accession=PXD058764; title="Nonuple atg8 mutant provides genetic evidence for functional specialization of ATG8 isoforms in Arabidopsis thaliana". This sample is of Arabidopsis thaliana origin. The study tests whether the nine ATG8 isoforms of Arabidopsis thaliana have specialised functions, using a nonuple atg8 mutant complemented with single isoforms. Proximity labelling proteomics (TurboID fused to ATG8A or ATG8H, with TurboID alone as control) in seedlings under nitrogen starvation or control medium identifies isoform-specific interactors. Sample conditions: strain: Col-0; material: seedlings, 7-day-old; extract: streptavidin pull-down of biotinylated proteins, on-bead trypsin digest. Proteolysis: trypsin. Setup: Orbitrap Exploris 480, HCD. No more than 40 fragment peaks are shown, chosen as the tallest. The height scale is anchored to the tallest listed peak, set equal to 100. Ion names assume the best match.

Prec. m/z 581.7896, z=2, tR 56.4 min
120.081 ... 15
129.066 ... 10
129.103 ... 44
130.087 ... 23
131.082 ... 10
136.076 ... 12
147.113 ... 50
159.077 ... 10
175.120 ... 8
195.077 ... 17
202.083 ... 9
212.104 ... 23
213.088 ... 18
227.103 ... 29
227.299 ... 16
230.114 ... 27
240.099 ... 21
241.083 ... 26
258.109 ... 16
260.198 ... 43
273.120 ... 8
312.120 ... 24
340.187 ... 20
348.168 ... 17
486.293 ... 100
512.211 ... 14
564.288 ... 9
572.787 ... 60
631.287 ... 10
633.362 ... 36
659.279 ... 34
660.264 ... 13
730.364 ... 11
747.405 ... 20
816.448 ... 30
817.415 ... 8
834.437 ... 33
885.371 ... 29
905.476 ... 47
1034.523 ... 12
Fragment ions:
| m/z | ion |
|---|---|
| 486.293 | y4 |
| 572.787 | precursor-18^2 |
| 147.113 | y1 |
| 905.476 | y8 |
| 129.103 | y1-18 |
| 260.198 | y2 |
| 633.362 | y5 |
| 659.279 | b6-18 |
| 834.437 | y7 |
| 885.371 | b8-18 |
| 227.103 | PE internal |
| 230.114 | a2 |
| 241.083 | b2-17 |
| 312.120 | b3-17 |
| 130.087 | y1-17 |
| 240.099 | b2-18 |
| 340.187 | PEL internal |
| 747.405 | y6 |
| 258.109 | b2 |
| 120.081 | immonium F |
| 512.211 | b5-18 |
| 660.264 | b6-17 |
| 1034.523 | y9 |
| 131.082 | AS-28 internal |
| 159.077 | AS internal |
| 202.083 | SN internal |
| 273.120 | ASN internal |
| 817.415 | y7-17 |
Interpretation: QEASNFPELK (confident)
Modified residues: none
Monoisotopic mass: 1161.5666 Da
Precursor mass error: -1.7 ppm
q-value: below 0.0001
Observed mass: 1161.565 Da
Residues whose order the peaks leave open: P7-E8